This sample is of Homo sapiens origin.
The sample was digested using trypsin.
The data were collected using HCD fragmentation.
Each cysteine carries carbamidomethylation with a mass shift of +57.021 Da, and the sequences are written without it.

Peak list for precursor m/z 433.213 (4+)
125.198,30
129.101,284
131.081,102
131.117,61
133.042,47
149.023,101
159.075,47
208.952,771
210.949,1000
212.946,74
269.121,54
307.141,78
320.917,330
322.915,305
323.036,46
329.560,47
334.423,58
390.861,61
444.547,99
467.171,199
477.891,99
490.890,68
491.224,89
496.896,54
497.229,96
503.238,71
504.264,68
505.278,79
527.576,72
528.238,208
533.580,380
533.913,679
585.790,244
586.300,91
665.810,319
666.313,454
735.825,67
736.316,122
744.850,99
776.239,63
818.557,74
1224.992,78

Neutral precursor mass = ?
Applying (m/z − 1.00728) × 4 yields 1728.823 Da.

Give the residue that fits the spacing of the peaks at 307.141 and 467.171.
The gap comes to 160.030. The residue that fits is cysteine (C) with carbamidomethylation, residue mass 160.031.

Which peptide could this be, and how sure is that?
1. IQGTCYRGKAKCCK: 99%

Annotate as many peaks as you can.
  129.101 y1-H2O
  133.042 imm(C(cam))
  307.141 y2
  390.861 y9+++
  467.171 y3
  477.891 y11+++
  496.896 y12+++
  497.229 y12+++ iso1
  504.264 y8++
  585.790 y9++
  665.810 y10++
  666.313 y5
  735.825 y12-H2O++
  736.316 y12-NH3++
  744.850 y12++

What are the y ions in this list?
y2, y3, y5, y8, y9, y10, y11 and y12.

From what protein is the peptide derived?
Beta-defensin 1 (DEFB1, P60022), residues 55 to 68.

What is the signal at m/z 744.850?
The ion y12++ accounts for m/z 744.850: the last 12 residues (GTCYRGKAKCCK), charge 2+.

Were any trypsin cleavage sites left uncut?
The peptide has 3, after R7, K9 and K11.